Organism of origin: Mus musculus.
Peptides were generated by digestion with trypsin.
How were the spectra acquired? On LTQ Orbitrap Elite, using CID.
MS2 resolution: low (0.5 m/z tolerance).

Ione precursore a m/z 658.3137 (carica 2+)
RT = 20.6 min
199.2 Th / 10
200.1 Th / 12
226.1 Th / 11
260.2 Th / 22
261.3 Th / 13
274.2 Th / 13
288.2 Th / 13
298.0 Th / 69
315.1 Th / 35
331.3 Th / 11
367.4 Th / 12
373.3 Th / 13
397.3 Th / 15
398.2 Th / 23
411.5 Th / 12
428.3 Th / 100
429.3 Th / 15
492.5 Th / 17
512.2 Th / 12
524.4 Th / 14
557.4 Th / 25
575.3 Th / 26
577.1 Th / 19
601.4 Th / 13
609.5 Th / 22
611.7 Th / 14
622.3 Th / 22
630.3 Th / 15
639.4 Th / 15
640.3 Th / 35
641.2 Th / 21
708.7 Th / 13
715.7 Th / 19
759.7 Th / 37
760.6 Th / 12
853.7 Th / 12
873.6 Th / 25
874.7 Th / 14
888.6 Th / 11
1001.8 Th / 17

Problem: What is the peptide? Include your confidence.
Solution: WQQNPSM(+15.99)PGVR (very high)

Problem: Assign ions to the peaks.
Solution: {"y(2)": 274.2, "y(5)(2+)": 288.2, "b(2)": 315.1, "y(3)": 331.3, "y(4)": 428.3, "y(4) isotope": 429.3, "b(4)": 557.4, "y(5)": 575.3, "y(7)": 759.7, "y(7) isotope": 760.6, "y(8)": 873.6, "y(8) isotope": 874.7, "b(7)": 888.6}

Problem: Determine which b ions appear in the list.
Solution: b2, b4 and b7.